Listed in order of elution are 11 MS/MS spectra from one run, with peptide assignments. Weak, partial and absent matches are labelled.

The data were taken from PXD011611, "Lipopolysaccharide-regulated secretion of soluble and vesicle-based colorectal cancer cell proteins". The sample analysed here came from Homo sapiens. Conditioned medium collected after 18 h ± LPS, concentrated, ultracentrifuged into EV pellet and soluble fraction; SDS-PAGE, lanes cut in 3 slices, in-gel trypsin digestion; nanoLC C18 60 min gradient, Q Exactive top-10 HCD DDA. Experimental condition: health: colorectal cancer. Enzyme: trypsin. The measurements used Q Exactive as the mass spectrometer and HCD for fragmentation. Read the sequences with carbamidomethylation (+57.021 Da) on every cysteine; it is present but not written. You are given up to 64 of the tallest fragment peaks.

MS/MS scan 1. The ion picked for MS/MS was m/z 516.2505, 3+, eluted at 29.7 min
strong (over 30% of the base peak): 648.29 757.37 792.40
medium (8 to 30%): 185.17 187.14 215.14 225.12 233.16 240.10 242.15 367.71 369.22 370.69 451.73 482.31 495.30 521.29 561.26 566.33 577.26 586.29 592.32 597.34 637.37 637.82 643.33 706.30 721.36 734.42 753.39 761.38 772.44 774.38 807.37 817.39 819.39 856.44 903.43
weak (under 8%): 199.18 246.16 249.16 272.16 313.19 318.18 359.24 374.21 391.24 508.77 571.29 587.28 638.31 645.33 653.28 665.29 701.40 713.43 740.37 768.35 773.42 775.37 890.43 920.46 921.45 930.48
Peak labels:
* 272.16 = b3
* 318.18 = y2
* 561.26 = y4
* 586.29 = b6
* 648.29 = y5
* 761.38 = y6
* 768.35 = b8-H2O
* 890.43 = y7
Candidate sequences:
#1 AVTEQGAELSNEE[Methyl]R [35%]

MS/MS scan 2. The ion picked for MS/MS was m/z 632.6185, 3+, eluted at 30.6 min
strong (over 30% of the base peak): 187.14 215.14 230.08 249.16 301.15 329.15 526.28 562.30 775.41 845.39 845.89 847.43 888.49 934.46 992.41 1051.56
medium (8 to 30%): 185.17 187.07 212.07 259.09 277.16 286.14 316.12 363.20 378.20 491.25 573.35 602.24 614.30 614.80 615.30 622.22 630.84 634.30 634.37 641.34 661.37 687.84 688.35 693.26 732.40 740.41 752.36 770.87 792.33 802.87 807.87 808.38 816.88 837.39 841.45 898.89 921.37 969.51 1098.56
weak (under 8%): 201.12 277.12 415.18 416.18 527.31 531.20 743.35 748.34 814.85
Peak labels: none
Candidate sequences: unidentified

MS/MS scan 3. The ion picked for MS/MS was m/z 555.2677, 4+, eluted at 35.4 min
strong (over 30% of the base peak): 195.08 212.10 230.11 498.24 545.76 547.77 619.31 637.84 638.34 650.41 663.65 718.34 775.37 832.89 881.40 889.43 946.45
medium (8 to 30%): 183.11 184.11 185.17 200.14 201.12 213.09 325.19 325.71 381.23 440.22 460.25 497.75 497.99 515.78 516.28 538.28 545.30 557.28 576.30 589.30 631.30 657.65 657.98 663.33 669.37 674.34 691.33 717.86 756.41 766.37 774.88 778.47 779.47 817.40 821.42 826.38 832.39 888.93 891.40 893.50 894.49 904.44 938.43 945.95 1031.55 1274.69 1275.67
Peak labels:
* 200.14 = y3-NH3++
* 212.10 = b2-H2O
* 213.09 = b2-NH3
* 230.11 = b2
* 325.19 = internal PNL
* 325.71 = y5++
* 381.23 = y6-NH3++
* 440.22 = internal PNLD
* 497.99 = y16++++
* 498.24 = y16++++ isotope
* 515.78 = y8++
* 631.30 = y15+++
* 637.84 = y10++
* 638.34 = y10++ isotope
* 650.41 = y5
* 663.65 = y16+++
* 717.86 = y11++
* 766.37 = y12-H2O++
* 775.37 = y12++
* 778.47 = y6
* 832.89 = y13++
* 889.43 = y14++
* 893.50 = y7
* 946.45 = y15++
* 1274.69 = y10
Candidate sequences:
#1 TQPNLDN[Deamidated]CPFHDQPHLKR [70%]
#2 TQPN[Deamidated]LDNCPFHDQPHLKR [10%]
#3 TQPNLDNCPFHDQ[Deamidated]PHLKR [10%]
The site of the modification is ambiguous.

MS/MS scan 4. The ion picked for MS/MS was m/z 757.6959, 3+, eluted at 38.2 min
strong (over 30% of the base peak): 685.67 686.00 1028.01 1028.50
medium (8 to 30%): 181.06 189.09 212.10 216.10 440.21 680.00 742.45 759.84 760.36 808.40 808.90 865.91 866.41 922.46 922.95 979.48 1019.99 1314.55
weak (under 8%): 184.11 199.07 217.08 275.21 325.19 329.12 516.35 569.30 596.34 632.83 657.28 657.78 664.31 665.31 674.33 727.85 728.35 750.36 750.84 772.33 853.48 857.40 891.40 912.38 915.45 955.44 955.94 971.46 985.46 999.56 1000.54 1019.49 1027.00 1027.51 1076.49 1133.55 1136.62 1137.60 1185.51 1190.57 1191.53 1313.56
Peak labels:
* 199.07 = b2-NH3
* 216.10 = b2
* 275.21 = y2
* 325.19 = internal PNL
* 440.21 = internal PNLD
* 516.35 = y4
* 569.30 = y9++
* 596.34 = internal PELQK
* 686.00 = y17+++
* 742.45 = y6
* 808.90 = y13++
* 853.48 = y7-H2O
* 857.40 = y14-H2O++
* 866.41 = y14++
* 922.95 = y15++
* 971.46 = y16-NH3++
* 1000.54 = y8
* 1019.49 = y17-H2O++
* 1019.99 = y17-NH3++
* 1028.50 = y17++
* 1137.60 = y9
Candidate sequences:
#1 SQPNLDTCAFHEQ[Deamidated]PELQKK [85%]
#2 SQPN[Deamidated]LDTCAFHEQPELQKK [5%]
The site of the modification is ambiguous.
Modifications: deamidation on Q13

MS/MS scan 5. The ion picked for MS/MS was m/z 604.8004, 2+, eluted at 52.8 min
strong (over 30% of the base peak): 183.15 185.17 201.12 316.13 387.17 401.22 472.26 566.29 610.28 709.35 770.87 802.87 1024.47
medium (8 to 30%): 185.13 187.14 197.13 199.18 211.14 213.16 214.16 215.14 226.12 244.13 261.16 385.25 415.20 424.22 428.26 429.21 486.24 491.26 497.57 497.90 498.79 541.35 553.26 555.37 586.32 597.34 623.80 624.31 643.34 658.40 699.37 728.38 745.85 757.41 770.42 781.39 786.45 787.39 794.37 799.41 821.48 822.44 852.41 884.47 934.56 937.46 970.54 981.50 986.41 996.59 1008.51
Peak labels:
* 185.13 = b2
* 244.13 = y2-NH3
* 261.16 = y2
* 316.13 = internal D[Dehydrated]FA
* 401.22 = a4
* 415.20 = internal D[Dehydrated]FAV
* 424.22 = y3
* 429.21 = b4
* 553.26 = y4
* 610.28 = y5
* 709.35 = y6
* 1024.47 = y9
Candidate sequences:
#1 ALD[Dehydrated]FAVGEYNK [90%]
Modifications: dehydration on D3

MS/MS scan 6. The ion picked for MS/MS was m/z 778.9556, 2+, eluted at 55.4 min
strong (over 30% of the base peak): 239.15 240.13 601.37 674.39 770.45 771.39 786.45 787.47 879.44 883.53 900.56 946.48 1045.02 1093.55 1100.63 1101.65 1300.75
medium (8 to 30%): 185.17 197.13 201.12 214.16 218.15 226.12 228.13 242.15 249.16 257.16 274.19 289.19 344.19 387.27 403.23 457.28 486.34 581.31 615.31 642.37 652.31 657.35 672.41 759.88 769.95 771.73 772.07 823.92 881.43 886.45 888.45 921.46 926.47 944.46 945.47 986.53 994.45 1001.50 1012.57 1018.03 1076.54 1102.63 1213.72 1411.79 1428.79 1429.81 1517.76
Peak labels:
* 201.12 = y2-NH3
* 218.15 = y2
* 228.13 = internal LN
* 239.15 = b2-H2O
* 240.13 = b2-NH3
* 257.16 = b2
* 289.19 = y3
* 344.19 = b3
* 403.23 = y4
* 457.28 = b4
* 642.37 = y13-NH3++
* 674.39 = y7
* 769.95 = parent-H2O++
* 770.45 = b7
* 787.47 = y8
* 883.53 = b8
* 900.56 = y9
* 1100.63 = y11
* 1213.72 = y12
* 1300.75 = y13
* 1411.79 = y14-NH3
Candidate sequences:
#1 KQSLGE[Methyl]LIGTLNAAK [85%]
Modifications: methylation on E6

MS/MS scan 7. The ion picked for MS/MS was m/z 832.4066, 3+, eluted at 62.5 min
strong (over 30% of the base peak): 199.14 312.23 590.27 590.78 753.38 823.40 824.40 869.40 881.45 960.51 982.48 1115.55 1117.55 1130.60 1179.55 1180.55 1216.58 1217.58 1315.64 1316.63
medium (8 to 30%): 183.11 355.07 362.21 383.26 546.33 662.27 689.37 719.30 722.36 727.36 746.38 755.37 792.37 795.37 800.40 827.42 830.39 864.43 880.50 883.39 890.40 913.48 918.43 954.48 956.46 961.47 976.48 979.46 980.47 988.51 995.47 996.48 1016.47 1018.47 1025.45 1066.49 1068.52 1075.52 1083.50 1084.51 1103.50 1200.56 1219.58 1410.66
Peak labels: none
Candidate sequences: not identified

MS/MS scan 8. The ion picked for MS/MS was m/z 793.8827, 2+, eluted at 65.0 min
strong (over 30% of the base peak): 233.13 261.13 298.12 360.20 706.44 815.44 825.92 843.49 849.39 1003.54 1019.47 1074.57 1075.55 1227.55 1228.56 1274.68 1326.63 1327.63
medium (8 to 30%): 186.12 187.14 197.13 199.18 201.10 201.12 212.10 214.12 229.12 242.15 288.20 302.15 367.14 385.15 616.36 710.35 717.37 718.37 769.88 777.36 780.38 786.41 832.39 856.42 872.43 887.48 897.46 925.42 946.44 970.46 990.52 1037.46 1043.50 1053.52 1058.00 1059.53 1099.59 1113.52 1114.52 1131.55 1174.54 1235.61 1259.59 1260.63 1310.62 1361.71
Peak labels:
* 197.13 = b2-CH4SO
* 233.13 = a2
* 261.13 = b2
* 288.20 = y2
* 360.20 = b3
* 856.42 = y6
* 970.46 = y7
* 1113.52 = y8
* 1227.55 = y9
* 1228.56 = y9 isotope
* 1326.63 = y10
* 1327.63 = y10 isotope
Candidate sequences:
#1 M[Oxidation]LVNE[Methyl]NFEEYLR [90%]
Modifications: oxidation on M1 and methylation on E5

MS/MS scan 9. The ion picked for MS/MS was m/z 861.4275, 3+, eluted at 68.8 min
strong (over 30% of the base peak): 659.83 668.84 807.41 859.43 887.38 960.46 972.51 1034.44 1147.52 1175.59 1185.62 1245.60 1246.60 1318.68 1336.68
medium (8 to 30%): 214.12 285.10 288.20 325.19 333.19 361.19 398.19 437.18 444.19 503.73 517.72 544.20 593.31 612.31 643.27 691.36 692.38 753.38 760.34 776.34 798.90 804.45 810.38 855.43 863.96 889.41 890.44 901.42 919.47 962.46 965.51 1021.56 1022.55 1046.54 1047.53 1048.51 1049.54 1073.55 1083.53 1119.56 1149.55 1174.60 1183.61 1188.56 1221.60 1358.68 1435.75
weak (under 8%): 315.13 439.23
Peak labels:
* 285.10 = b2
* 398.19 = b3
* 444.19 = b7++
* 517.72 = b8++
* 612.31 = b5
* 659.83 = y11-H2O++
* 668.84 = y11++
* 692.38 = y6
* 855.43 = parent-H2O+++
* 887.38 = b7
* 889.41 = b14++
* 1021.56 = y9
* 1034.44 = b8
* 1083.53 = b9-CH4SO
* 1147.52 = b9
* 1221.60 = y10-H2O
* 1246.60 = b10
* 1318.68 = y11-H2O
* 1336.68 = y11
* 1435.75 = y12
Candidate sequences:
#1 M[Oxidation]HITLCDFIVPW[Dioxidation]DTLSTTQKK [85%]
Modifications: oxidation on M1 and dioxidation on W12

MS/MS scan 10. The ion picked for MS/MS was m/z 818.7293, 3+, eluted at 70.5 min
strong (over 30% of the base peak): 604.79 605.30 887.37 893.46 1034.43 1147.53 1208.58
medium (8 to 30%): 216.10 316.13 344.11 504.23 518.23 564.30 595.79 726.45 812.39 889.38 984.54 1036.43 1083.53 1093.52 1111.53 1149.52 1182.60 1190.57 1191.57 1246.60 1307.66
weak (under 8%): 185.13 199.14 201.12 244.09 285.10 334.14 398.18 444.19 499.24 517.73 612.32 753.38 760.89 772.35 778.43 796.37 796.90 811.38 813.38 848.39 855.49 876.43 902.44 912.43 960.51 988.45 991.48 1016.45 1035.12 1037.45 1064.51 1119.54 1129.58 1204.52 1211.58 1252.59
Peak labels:
* 201.12 = internal LS
* 285.10 = b2
* 316.13 = internal PW[Dioxidation]
* 398.18 = b3
* 444.19 = b7++
* 517.73 = b8++
* 564.30 = y5
* 595.79 = y10-H2O++
* 604.79 = y10++
* 605.30 = y10++ isotope
* 612.32 = b5
* 772.35 = b6
* 778.43 = y7
* 876.43 = y8-NH3
* 887.37 = b7
* 893.46 = y8
* 1016.45 = b8-H2O
* 1034.43 = b8
* 1083.53 = b9-CH4SO
* 1093.52 = y9-H2O
* 1111.53 = y9
* 1147.53 = b9
* 1182.60 = b10-CH4SO
* 1190.57 = y10-H2O
* 1191.57 = y10-H2O isotope
* 1208.58 = y10
* 1246.60 = b10
* 1307.66 = y11
Candidate sequences:
#1 M[Oxidation]HITLCDFIVPW[Dioxidation]DTLSTTQK [90%]
Modifications: oxidation on M1 and dioxidation on W12

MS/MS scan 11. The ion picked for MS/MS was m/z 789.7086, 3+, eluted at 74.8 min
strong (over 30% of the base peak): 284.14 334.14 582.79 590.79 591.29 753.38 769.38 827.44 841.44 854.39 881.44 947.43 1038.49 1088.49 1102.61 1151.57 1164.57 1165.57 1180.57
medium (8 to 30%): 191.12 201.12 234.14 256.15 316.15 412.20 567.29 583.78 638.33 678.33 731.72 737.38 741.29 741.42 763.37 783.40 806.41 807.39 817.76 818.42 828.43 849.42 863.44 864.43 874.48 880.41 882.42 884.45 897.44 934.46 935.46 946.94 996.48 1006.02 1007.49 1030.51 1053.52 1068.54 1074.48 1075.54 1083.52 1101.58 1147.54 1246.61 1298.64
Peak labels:
* 191.12 = a2
* 234.14 = y2
* 412.20 = internal PWQ
* 590.79 = y10++
* 591.29 = y10++ isotope
* 769.38 = y7
* 854.39 = b7
* 880.41 = y8-NH3
* 897.44 = y8
* 1083.52 = y9
* 1088.49 = b9
* 1180.57 = y10
Candidate sequences:
#1 AFCSFQIYAVPWQGTM[Dioxidation]TLSK [35%]